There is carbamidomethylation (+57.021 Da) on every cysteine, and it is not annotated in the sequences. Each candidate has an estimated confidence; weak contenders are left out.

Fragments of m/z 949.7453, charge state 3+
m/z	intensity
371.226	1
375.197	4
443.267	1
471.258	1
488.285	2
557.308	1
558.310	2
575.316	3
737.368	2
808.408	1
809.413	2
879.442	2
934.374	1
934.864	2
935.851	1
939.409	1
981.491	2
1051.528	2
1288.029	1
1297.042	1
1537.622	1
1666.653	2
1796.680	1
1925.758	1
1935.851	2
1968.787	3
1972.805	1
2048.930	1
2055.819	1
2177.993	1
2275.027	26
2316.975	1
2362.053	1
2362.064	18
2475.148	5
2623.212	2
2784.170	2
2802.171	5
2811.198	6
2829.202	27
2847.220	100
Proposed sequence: EKLCYVALDFENEM[Oxidation]ATAASSSSLEK plus a calcium ion in place of two protons (+37.947 Da), site not determined
Match confidence: 40%
Lower-ranked matches: nothing close
Ion assignments:
371.226: b(3)
737.368: y(7)
808.408: y(8)
879.442: y(9)
934.374: b(15)^2
1051.528: y(11)
1968.787: b(16)
2316.975: y(21)
2847.220: precursor

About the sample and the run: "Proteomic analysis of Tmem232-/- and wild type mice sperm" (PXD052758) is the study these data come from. Species: Mus musculus. Sample conditions: material: sperm from caudal epididymis; time: 8 weeks old; multiplexed genotypes: Tmem232 knockout and wild type. Enzyme: trypsin. Acquisition was done on timsTOF Pro. Where isotope peaks gave a fragment's charge, it was converted to its singly charged m/z.